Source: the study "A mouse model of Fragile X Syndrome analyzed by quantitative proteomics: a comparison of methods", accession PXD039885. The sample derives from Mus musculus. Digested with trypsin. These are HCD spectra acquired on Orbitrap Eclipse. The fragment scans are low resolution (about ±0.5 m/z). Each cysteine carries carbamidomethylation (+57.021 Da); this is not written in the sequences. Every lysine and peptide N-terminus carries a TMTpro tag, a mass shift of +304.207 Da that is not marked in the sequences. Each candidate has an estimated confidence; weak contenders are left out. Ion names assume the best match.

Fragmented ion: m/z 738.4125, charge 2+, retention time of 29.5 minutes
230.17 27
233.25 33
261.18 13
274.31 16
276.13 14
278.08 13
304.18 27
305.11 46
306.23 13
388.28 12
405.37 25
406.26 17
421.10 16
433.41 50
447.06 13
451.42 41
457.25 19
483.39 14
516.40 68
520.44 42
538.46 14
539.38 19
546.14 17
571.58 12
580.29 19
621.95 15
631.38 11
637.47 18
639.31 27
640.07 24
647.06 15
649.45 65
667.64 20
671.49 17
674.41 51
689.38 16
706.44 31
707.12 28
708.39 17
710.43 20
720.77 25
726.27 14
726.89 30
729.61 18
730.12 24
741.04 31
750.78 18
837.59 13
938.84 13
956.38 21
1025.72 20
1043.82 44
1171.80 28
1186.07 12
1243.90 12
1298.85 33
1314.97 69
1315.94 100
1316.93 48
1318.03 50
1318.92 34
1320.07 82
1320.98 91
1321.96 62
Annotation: 451.42 [y1 +K], 538.46 [y2 +S], 1043.82 [y7], 433.41 [b1 +Q], 520.44 [b2 +S], 649.45 [b3 +E], 837.59 [b5 +TS], 1025.72 [b7 +TS], 631.38 [b3-H2O], 405.37 [a1], 729.61 [precursor-H2O 2+]
Call: QSETSTSK
Confidence: secure, 99%
Modifications: only the fixed ones; Precursor error: -1.3 ppm; Intensity explained: 18%; Cleavages seen: 6 of 7; Protein match: PWWP domain-containing protein 2A (Pwwp2a, Q69Z61); Order not shown by the fragments: T4-S5